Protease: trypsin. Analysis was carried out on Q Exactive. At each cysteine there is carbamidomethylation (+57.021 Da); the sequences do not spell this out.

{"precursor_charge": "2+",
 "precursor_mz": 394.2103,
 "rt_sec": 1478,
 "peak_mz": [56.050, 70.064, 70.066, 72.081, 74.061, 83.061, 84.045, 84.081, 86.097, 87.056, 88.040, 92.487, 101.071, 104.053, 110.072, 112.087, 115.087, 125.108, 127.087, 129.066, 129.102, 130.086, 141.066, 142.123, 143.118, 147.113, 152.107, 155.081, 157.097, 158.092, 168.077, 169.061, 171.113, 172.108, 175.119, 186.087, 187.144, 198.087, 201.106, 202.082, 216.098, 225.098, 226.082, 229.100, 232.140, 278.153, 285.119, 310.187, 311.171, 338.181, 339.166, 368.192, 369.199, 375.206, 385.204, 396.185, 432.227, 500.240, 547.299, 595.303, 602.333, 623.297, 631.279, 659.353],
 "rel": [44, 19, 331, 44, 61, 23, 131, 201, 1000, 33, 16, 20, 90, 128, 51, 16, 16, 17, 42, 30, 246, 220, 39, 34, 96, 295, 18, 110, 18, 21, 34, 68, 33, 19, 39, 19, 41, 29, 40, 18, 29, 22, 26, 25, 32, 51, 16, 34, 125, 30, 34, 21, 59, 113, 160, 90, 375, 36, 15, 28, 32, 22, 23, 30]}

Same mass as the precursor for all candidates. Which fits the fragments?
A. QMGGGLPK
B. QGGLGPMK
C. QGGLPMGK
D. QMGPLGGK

The answer is B. Matched b and y ions stand at 2 for A, 7 for B, 5 for C and 2 for D.

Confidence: very strong
Ion assignments:
immonium P 70.07
immonium Q-NH3 84.05
immonium K-NH3 84.08
immonium L/I 86.10
a1 101.07
immonium M 104.05
int. GP-CO 127.09
y1-H2O 129.10
y1-NH3 130.09
int. GL-CO 143.12
y1 147.11
int. GP 155.08
a2 158.09
b2-H2O 168.08
b2-NH3 169.06
int. GL 171.11
b2 186.09
int. PM-CO 201.11
b3-H2O 225.10
b3-NH3 226.08
int. PM 229.10
y2 278.15
b4-H2O 338.18
b4-NH3 339.17
y3 375.21
prec-H2O++ 385.20
b5-NH3 396.19
y4 432.23
y6 602.33
b7-H2O 623.30
y7 659.35